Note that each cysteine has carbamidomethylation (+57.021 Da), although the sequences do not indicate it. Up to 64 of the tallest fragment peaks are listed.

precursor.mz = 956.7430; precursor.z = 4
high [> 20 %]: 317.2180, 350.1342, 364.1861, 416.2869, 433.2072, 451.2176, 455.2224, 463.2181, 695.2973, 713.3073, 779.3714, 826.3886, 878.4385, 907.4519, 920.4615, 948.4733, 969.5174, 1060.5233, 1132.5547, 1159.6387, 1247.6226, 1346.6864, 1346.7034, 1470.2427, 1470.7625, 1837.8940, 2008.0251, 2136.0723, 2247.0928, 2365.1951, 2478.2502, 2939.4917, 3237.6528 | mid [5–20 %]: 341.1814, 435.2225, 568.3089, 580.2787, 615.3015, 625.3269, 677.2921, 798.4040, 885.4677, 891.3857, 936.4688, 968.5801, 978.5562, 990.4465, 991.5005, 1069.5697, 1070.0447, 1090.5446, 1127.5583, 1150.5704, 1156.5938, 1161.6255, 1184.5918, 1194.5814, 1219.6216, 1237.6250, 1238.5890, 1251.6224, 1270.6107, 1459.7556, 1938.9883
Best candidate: unassigned

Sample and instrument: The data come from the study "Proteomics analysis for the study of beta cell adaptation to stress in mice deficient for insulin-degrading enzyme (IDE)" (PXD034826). The sample analysed here came from Mus musculus. Islets (~100 per mouse) lysed in RIPA, ethanol-precipitated, reduced/alkylated (TCEP/CAA), trypsin digested; nanoLC on 50 cm C18 column, 180 min gradient, Q Exactive Plus, top-10 data-dependent HCD, triplicate injections. Conditions of this sample: strain: NOD; material: pancreatic islets. Peptides were generated by digestion with trypsin. Fragment m/z values are singly charged equivalents where a charge could be assigned, and as recorded otherwise.